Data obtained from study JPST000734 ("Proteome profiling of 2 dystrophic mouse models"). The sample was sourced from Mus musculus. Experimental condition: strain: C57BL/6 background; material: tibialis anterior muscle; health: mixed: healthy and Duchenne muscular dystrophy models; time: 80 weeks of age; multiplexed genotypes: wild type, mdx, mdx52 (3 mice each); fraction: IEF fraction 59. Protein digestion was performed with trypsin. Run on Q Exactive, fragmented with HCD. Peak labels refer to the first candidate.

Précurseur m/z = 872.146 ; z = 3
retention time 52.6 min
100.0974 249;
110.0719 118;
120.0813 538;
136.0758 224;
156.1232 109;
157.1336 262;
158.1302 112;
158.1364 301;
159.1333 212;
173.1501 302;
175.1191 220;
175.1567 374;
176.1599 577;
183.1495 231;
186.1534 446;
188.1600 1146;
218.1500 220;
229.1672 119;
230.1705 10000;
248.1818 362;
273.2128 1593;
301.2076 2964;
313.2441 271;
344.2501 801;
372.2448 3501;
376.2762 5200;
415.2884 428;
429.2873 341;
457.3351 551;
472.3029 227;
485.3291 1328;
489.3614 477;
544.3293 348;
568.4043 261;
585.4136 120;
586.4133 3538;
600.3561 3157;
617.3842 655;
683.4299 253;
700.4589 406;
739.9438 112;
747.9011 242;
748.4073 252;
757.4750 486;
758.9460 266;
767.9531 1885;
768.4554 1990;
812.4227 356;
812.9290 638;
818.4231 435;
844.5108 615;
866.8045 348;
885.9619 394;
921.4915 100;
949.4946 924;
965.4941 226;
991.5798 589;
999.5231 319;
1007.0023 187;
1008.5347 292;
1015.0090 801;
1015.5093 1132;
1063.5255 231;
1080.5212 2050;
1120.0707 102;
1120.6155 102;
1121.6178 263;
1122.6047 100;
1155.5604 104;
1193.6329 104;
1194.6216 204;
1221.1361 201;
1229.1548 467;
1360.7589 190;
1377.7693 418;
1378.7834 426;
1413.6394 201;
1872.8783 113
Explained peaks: 376.2762 [y1 +K[+229.1629]], 489.3614 [y2 +I], 586.4133 [y3 +P], 700.4589 [y4 +N], 757.4750 [y5 +G], 844.5108 [y6 +S], 991.5798 [y7 +F], 1120.6155 [y8 +E], 767.9531 [y10++ +GK[+229.1629]], 301.2076 [b1 +[+229.1629]-A], 372.2448 [b2 +A], 485.3291 [b3 +I], 600.3561 [b4 +D], 818.4231 [b5 +W[+31.9898]], 965.4941 [b6 +F], 1080.5212 [b7 +D], 747.9011 [b9++ +GK[+229.1629]], 812.4227 [b10++ +E], 885.9619 [b11++ +F], 1015.0090 [b14++ +SGN], 1063.5255 [b15++ +P], 1120.0707 [b16++ +I], 568.4043 [y3-H2O], 683.4299 [y4-NH3], 758.9460 [y10-H2O++], 999.5231 [y13-NH3++], 273.2128 [a1], 344.2501 [a2], 457.3351 [a3], 415.2884 [GK[+229.1629] internal], 544.3293 [GK[+229.1629]E internal], 120.0813 [F immonium], 230.1705 [whole tag], 748.4073 [b9++ 13C], 768.4554 [y10++ 13C], 812.9290 [b10++ 13C], 1015.5093 [b14++ 13C]
Proposed peptide: [+229.1629]-AAIDW[+31.9898]FDGK[+229.1629]EFSGNPIK[+229.1629]
Estimated confidence: fairly confident
Other contenders: none
PTMs: a TMT 6/10/11-plex tag on the N-terminus, dioxidation on W5, a TMT 6/10/11-plex tag on K9 and a TMT 6/10/11-plex tag on K17; Elemental formula: C112[13C]12H187N24[15N]3O34; Intensity explained: 80%; Bonds covered: 15 of 16; Precursor neutral mass: 2613.416 Da